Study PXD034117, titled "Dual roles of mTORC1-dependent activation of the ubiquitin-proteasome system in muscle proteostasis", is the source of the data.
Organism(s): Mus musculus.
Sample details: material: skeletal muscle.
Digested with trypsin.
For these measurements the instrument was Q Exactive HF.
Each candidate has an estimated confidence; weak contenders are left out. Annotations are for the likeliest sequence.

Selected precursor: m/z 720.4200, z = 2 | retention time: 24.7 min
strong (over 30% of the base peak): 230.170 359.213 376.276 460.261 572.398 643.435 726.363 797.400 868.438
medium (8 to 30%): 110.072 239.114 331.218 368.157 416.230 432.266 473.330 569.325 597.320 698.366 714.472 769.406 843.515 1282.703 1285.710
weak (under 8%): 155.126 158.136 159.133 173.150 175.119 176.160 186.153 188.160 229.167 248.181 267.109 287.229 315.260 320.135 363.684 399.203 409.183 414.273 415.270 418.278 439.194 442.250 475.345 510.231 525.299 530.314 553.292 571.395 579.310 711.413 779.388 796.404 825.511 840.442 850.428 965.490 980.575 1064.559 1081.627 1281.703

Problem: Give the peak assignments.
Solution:
376.276	y1 +K[TMT6plex]
475.345	y2 +V
572.398	y3 +P
643.435	y4 +A
714.472	y5 +A
843.515	y6 +E
980.575	y7 +H
1081.627	y8 +T
359.213	b1 +[TMT6plex]-E
460.261	b2 +T
597.320	b3 +H
726.363	b4 +E
363.684	b4++
797.400	b5 +A
399.203	b5++
868.438	b6 +A
965.490	b7 +P
1064.559	b8 +V
825.511	y6-H2O
442.250	b2-H2O
579.310	b3-H2O
779.388	b5-H2O
850.428	b6-H2O
331.218	a1
432.266	a2
569.325	a3
698.366	a4
769.406	a5
840.442	a6
711.413	prec-H2O++
239.114	internal TH
267.109	internal HE
368.157	internal THE
409.183	internal HEAA
439.194	internal THEA
110.072	imm(H)
230.170	cleaved tag

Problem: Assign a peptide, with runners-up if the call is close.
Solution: [TMT6plex]-ETHEAAPVK[TMT6plex], confident, 99%

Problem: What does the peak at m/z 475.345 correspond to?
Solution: The signal at m/z 475.345 corresponds to y2, namely the last 2 residues (VK), charge 1+.

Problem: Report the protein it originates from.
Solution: Hexokinase-2 (Hk2, O08528), residues 502 to 510.

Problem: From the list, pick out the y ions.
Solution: y1, y2, y3, y4, y5, y6, y7 and y8.